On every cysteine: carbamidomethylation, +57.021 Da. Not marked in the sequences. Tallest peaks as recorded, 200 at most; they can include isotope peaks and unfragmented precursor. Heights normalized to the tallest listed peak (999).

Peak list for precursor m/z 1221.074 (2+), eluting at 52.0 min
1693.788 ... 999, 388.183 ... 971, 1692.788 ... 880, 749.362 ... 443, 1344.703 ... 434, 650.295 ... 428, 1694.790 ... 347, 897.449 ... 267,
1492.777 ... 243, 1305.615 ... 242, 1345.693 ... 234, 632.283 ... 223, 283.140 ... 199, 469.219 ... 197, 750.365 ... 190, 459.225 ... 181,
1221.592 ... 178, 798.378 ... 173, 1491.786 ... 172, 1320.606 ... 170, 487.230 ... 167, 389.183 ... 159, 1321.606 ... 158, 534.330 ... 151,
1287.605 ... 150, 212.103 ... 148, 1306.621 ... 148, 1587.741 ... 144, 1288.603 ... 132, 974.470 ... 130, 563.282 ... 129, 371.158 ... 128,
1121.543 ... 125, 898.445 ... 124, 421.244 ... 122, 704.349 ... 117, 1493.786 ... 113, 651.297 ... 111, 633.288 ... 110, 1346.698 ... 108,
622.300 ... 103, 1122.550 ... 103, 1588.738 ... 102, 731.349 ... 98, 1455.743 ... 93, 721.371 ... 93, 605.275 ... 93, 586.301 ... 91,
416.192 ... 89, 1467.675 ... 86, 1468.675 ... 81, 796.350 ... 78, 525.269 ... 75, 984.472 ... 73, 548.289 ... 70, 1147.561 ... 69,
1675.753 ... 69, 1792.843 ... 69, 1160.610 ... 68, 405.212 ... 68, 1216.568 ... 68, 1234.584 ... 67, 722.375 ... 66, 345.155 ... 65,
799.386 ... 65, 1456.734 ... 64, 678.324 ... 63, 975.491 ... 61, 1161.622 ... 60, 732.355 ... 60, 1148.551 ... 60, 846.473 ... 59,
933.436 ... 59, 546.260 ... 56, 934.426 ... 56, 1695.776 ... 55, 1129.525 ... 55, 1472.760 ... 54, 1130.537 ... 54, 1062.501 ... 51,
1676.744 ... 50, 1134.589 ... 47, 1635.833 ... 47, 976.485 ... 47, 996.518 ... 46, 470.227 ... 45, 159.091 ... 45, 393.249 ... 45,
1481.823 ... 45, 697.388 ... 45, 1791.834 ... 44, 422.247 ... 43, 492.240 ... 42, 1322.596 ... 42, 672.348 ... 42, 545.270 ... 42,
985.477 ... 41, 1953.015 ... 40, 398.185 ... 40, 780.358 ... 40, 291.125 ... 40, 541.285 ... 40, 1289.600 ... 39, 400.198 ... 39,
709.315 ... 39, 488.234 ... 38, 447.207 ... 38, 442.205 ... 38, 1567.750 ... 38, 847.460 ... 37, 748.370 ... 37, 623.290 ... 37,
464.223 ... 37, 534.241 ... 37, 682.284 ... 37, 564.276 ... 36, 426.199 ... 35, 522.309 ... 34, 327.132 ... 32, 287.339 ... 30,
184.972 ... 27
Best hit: SAWAAYVPGAFPDNVVSYSAPNAS
Assignment confidence: 99%
Calculated monoisotopic mass: 2440.1335 Da | Matched intensity: 56% | Source protein: Periplasmic oligopeptide-binding protein (oppA, A0A0D8FXN5) | Protein positions: 159-182 | Protein's organism: Ferrimicrobium acidiphilum | Precursor neutral mass: 2440.133 Da
Ion assignments: y17 isotope 1693.788 | y4 388.183 | y17 1692.788 | b7 749.362 | b6 650.295 | y17 2nd isotope 1694.790 | b6-H2O 632.283 | int(APN) 283.140 | b5-H2O 469.219 | b7 isotope 750.365 | y5 459.225 | y13 1320.606 | b5 487.230 | y4 isotope 389.183 | y13 isotope 1321.606 | int(PN) 212.103 | b10 974.470 | y4-NH3 371.158 | b11 1121.543 | b6 isotope 651.297 | b6-H2O isotope 633.288 | a6 622.300 | b11 isotope 1122.550 | b7-H2O 731.349 | a7 721.371 | b4 416.192 | y14 1467.675 | y14 isotope 1468.675 | y8 796.350 | int(PDNVV) 525.269 | y17-NH3 1675.753 | y18 isotope 1792.843 | int(AAYV) 405.212 | a7 isotope 722.375 | b3 345.155 | b7-H2O isotope 732.355 | y17-NH3 isotope 1676.744 | immonium W 159.091 | y18 1791.834 | b4-H2O 398.185 | int(AWAA) 400.198 | y7 709.315 | b5 isotope 488.234 | int(PDNV) 426.199 | int(PDN) 327.132

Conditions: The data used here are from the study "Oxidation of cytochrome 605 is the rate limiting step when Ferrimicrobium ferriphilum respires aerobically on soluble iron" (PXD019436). Organism(s): Ferrimicrobium acidiphilum DSM 19497. Sample conditions: strain: DSM 19497; material: cells. The digesting enzyme was trypsin. Spectra were recorded on Orbitrap Fusion using HCD fragmentation.